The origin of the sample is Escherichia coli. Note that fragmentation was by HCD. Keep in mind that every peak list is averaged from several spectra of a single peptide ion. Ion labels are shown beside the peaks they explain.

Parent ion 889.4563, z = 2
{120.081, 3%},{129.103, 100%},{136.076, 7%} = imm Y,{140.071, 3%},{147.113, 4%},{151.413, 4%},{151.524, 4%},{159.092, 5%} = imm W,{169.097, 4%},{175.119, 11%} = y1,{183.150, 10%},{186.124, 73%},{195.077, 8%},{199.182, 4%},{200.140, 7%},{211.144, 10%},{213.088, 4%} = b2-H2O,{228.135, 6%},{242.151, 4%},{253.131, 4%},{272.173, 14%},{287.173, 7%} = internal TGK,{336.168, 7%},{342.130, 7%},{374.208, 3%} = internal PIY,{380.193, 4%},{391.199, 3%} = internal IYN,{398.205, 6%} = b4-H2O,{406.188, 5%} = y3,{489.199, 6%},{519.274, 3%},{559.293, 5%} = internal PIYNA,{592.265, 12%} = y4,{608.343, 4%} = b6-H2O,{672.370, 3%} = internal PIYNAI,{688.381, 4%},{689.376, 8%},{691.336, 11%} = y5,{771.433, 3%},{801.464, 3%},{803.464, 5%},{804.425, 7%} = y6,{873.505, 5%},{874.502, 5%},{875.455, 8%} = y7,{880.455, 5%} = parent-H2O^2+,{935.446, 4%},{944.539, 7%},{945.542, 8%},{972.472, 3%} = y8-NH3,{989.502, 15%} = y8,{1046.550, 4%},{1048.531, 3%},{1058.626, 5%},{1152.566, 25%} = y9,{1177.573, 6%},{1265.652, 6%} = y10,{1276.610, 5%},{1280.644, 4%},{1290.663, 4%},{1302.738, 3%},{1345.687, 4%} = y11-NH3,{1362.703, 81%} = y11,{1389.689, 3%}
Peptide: ETGKPIYNAIVWQCR
P(correct): 99%
Modified residues: none; Molecular formula: C80H124N22O22S; Calculated monoisotopic mass: 1776.8981 Da; Backbone bonds with an ion: 10 of 14; From protein: Glycerol kinase (glpK, P0A6F3); Residues: 93-107; Organism: Escherichia coli; Order taken from the database: E1-K4, Q13-C14